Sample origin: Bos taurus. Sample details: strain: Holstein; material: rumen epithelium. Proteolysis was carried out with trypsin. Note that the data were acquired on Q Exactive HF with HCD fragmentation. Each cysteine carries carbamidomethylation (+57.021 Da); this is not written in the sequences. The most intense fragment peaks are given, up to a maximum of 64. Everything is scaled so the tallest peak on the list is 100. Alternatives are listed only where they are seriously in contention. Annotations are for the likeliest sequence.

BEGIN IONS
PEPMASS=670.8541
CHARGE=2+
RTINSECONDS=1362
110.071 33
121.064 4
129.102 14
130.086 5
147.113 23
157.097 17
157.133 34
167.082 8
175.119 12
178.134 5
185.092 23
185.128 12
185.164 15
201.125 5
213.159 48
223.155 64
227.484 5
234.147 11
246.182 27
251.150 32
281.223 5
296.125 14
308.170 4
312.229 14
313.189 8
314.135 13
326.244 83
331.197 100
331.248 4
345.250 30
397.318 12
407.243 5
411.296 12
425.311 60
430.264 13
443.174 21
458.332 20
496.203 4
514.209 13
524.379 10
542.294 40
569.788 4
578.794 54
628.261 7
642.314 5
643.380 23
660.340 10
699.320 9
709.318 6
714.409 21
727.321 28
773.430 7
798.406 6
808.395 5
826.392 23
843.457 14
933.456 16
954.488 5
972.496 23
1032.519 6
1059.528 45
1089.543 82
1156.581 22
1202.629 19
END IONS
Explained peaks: 147.113 [y1] | 234.147 [y2] | 331.197 [y3] | 430.264 [y4] | 643.380 [y7] | 714.409 [y8] | 843.457 [y9] | 972.496 [y10] | 1059.528 [y11] | 1156.581 [y12] | 578.794 [y12²⁺] | 185.128 [b2] | 129.102 [y1-H2O] | 130.086 [y1-NH3] | 313.189 [y3-H2O] | 954.488 [y10-H2O] | 569.788 [y12-H2O²⁺] | 157.133 [a2] | 296.125 [internal PSE-H2O] | 314.135 [internal PSE] | 443.174 [internal PSEE] | 514.209 [internal PSEEA]
Potential peptides:
1) ALPSEEAGGVVPSK (99%)
PTMs: none
Monoisotopic mass: 1339.6983 Da
Backbone bonds with an ion: 10 of 13
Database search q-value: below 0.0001
Measured neutral mass: 1339.694 Da